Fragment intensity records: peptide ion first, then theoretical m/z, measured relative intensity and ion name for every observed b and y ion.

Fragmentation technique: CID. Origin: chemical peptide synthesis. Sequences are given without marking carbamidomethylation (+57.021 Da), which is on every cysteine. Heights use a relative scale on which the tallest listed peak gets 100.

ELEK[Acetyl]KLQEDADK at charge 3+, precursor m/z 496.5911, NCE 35
(147.113) 19.0 y1
(167.092) 5.0 y3^2
(243.134) 28.0 b2
(262.140) 10.0 y2
(271.645) 48.0 b4^2
(289.127) 1.0 y5^2
(333.177) 58.0 y3
(335.692) 1.0 b5^2
(353.156) 22.0 y6^2
(372.177) 16.0 b3
(392.234) 19.0 b6^2
(409.698) 29.0 y7^2
(448.204) 95.0 y4
(456.263) 25.0 b7^2
(473.746) 57.0 y8^2
(520.785) 17.0 b8^2
(542.282) 43.0 b4
(558.798) 7.0 y9^2
(577.246) 75.0 y5
(578.298) 95.0 b9^2
(623.320) 77.0 y10^2
(670.377) 50.0 b5
(671.330) 100.0 b11^2
(705.305) 52.0 y6
(783.461) 21.0 b6
(818.389) 26.0 y7
(911.520) 16.0 b7
(946.484) 7.0 y8
(1040.562) 2.0 b8

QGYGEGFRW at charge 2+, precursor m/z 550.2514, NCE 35
(186.087) 2.0 b2
(205.097) 9.0 y1
(349.151) 10.0 b3
(361.198) 40.0 y2
(376.180) 2.0 y6^2
(406.172) 2.0 b4
(448.206) 12.0 b8^2
(457.711) 19.0 y7^2
(486.222) 2.0 y8^2
(508.267) 14.0 y3
(535.215) 7.0 b5
(565.288) 100.0 y4
(694.331) 19.0 y5
(739.305) 2.0 b7
(751.352) 32.0 y6
(895.406) 4.0 b8
(914.416) 8.0 y7
(971.437) 3.0 y8

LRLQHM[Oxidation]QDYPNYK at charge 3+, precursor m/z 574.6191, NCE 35
(310.176) 21.4 y2
(324.701) 21.4 b5^2
(398.218) 35.7 b6^2
(462.248) 21.4 b7^2
(511.335) 28.6 b4
(519.761) 100.0 b8^2
(521.272) 28.6 y4
(537.732) 28.6 y8^2
(601.293) 28.6 b9^2
(606.261) 7.1 y9^2
(648.394) 57.1 b5
(649.819) 21.4 b10^2
(684.335) 35.7 y5
(706.841) 42.8 b11^2
(788.372) 28.6 b12^2
(799.362) 21.4 y6
(927.421) 21.4 y7

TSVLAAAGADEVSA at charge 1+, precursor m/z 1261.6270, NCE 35
(472.277) 2.8 b5
(543.314) 9.9 b6
(614.351) 7.0 b7
(671.372) 8.5 b8
(719.321) 7.0 y8
(790.358) 14.1 y9
(857.436) 1.4 b10
(861.395) 12.7 y10
(974.479) 14.1 y11
(986.479) 11.3 b11
(1073.547) 14.1 y12
(1172.579) 100.0 b13